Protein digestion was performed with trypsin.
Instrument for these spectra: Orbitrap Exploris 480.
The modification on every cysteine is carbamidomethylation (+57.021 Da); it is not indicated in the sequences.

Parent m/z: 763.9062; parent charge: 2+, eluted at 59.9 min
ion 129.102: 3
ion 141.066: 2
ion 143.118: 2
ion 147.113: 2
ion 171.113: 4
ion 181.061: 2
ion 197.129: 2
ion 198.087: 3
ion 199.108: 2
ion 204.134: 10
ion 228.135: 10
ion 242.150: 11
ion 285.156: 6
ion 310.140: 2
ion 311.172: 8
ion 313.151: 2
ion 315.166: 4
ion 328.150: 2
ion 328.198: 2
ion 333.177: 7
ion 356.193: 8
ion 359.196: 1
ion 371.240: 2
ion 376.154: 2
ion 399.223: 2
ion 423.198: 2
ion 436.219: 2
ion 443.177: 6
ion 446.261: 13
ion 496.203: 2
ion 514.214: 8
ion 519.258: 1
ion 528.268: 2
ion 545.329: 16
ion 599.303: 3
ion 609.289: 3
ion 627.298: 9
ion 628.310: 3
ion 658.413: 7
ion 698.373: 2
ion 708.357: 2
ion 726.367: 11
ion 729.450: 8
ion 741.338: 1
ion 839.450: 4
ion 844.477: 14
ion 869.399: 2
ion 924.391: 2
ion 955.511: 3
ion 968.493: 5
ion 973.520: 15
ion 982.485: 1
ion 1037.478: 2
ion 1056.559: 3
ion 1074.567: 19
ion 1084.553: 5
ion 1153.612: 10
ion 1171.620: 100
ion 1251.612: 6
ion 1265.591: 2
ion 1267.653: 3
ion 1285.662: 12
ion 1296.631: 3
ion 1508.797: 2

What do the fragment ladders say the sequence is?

The precursor is at m/z 763.9062, its charge is 2+, and its neutral mass is 1525.798 Da.

Beginning at water plus a proton (19.018), read the y ions from the C-terminus:
y1 147.113: +128.095 = K
y2 204.134: +57.021 = G
y3 333.177: +129.043 = E
y4 446.261: +113.084 = L/I
y5 545.329: +99.068 = V
y6 658.413: +113.084 = L/I
y7 729.450: +71.037 = A
y8 844.477: +115.027 = D
y9 973.520: +129.043 = E
y10 1074.567: +101.047 = T
y11 1171.620: +97.053 = P
y12 1285.662: +114.042 = N
From the final y ion to the whole peptide (MH+): 241.14 = a gap that fits L/I + Q (order open)

Stepping through the b ions from the N-terminus, beginning from a proton (1.007):
b? 242.150: +241.143 = a gap that fits L/I + Q (order open)
b? 356.193: +114.043 = N
b? 869.399: +513.206 = a gap that this step does not resolve
b? 982.485: +113.086 = L/I

What the steps support is [241.143]NPTEDALVLEGK; they leave the rest open. L = Leu or Ile.

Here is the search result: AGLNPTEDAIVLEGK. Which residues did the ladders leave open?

241.143 = AGL (calculated 241.143)
The whole peptide comes to 1525.799 Da, against 1525.798 measured.

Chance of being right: 0.99
Peak labels:
y1: 147.113
y2: 204.134
y3: 333.177
y4: 446.261
y5: 545.329
y6: 658.413
y7: 729.450
y8: 844.477
y9: 973.520
y10: 1074.567
y11: 1171.620
y12: 1285.662
b3: 242.150
b4: 356.193
b9: 869.399
b10: 982.485
y1-H2O: 129.102
y3-H2O: 315.166
y9-H2O: 955.511
y10-H2O: 1056.559
y11-H2O: 1153.612
y12-H2O: 1267.653
b5-NH3: 436.219
a4: 328.198
int(GL-CO): 143.118
int(GL): 171.113
int(PT): 199.108
int(LN): 228.135
int(GLN): 285.156
int(PTE-H2O): 310.140
int(NPT): 313.151
int(PTE): 328.150
int(DAIV): 399.223
int(PTED): 443.177
int(PTEDA): 514.214
int(PTEDAI): 627.298